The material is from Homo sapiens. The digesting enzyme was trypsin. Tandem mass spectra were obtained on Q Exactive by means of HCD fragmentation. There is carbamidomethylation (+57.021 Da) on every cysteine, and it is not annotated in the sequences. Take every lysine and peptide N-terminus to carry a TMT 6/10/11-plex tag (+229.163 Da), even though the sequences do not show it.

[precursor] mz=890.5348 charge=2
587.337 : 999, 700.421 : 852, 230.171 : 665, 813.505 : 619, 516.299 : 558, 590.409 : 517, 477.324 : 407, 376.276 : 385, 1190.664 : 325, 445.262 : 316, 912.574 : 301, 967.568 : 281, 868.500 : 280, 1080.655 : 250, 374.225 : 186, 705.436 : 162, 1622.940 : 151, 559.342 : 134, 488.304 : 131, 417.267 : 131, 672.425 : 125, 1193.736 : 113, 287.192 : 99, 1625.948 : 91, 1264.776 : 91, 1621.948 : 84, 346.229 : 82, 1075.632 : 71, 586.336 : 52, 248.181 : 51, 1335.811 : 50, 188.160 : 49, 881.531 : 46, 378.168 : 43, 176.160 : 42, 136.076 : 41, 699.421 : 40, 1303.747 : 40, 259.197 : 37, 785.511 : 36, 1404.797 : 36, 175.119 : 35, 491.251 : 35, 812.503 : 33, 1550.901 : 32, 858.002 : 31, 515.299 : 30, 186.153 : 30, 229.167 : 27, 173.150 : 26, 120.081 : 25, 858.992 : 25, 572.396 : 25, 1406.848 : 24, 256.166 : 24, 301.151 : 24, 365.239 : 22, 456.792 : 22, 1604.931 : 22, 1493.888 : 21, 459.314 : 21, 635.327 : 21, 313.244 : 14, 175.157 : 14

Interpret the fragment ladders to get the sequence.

The precursor at m/z 890.5348, charge 2+, has a neutral mass of 1779.055 Da.

y series, reading in from the C-terminus, initial value water plus a proton (19.018):
y1 376.276: +357.258 = K(+229.16)
y2 477.324: +101.048 = T
y3 590.409: +113.085 = L/I
y4 705.436: +115.027 = D
y5 868.500: +163.064 = Y
y6 967.568: +99.068 = V
y7 1080.655: +113.087 = L/I
y8 1193.736: +113.081 = L/I
y9 1264.776: +71.040 = A
y10 1335.811: +71.035 = A
y11 1406.848: +71.037 = A
y12 1493.888: +87.040 = S
Delta mass, final y ion to intact peptide (MH+): 286.17 = G with the terminal +229.16

The b series goes from the N-terminus, and its starting value is a proton (1.007):
b1 287.192: +286.185 = G with the terminal +229.16
b2 374.225: +87.033 = S
b3 445.262: +71.037 = A
b4 516.299: +71.037 = A
b5 587.337: +71.038 = A
b6 700.421: +113.084 = L/I
b7 813.505: +113.084 = L/I
b8 912.574: +99.069 = V
b9 1075.632: +163.058 = Y
b10 1190.664: +115.032 = D
b11 1303.747: +113.083 = L/I
b12 1404.797: +101.050 = T
From the last b ion to the whole peptide (MH+, less water): 357.25 = K(+229.16)

The assignment is GSAAAIIVYDITK, and calculation gives its mass as 1779.055 Da. The mass differences alone cannot distinguish L from I.

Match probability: 0.99
Ion assignments:
y1: 376.276
y2: 477.324
y3: 590.409
y4: 705.436
y5: 868.500
y6: 967.568
y7: 1080.655
y8: 1193.736
y9: 1264.776
y10: 1335.811
y11: 1406.848
y12: 1493.888
b1: 287.192
b2: 374.225
b3: 445.262
b4: 516.299
b5: 587.337
b6: 700.421
b7: 813.505
b8: 912.574
b9: 1075.632
b10: 1190.664
b11: 1303.747
b12: 1404.797
y2-H2O: 459.314
y3-H2O: 572.396
a1: 259.197
a2: 346.229
a3: 417.267
a4: 488.304
a5: 559.342
a6: 672.425
a7: 785.511
p-H2O^2: 881.531
int AAI: 256.166
int SAAA: 301.151
int VYD: 378.168
int IVYD: 491.251
immonium Y: 136.076
intact tag: 230.171